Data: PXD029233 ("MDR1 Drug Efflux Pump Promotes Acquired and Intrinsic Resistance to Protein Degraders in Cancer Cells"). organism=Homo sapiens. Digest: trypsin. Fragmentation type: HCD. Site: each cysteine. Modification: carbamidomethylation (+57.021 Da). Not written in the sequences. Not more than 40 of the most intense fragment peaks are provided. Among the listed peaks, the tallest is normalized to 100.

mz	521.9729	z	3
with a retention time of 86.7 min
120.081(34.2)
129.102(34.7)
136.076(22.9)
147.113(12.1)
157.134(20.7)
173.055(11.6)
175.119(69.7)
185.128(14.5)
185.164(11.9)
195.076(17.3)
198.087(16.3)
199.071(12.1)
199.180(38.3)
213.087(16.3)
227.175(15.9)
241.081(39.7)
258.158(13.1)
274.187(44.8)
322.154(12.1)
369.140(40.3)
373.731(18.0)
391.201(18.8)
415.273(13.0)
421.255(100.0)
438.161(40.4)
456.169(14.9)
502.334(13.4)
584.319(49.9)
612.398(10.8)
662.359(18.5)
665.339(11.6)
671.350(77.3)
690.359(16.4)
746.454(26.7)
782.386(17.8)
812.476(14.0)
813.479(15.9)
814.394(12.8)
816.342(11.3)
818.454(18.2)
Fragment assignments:
ion	m/z
y1	175.119
y4	502.334
y6	746.454
y6^2+	373.731
b2	241.081
b6	690.359
b7	818.454
y2-18	258.158
a2	213.087
a6	662.359
immonium F	120.081
Suggested sequence: (-17.03)-QERPPVKPFILTR
Confidence: 0.90
Also possible: -
Modified residues: cyclisation to pyroglutamate on the N-terminus
Precursor mass error: +2.3 ppm
Source protein: Immunoglobulin-binding protein 1 (IGBP1, P78318)
Organism: Homo sapiens
Order not shown by the fragments: Q1-E2, R3-V6, P8-F9, I10-T12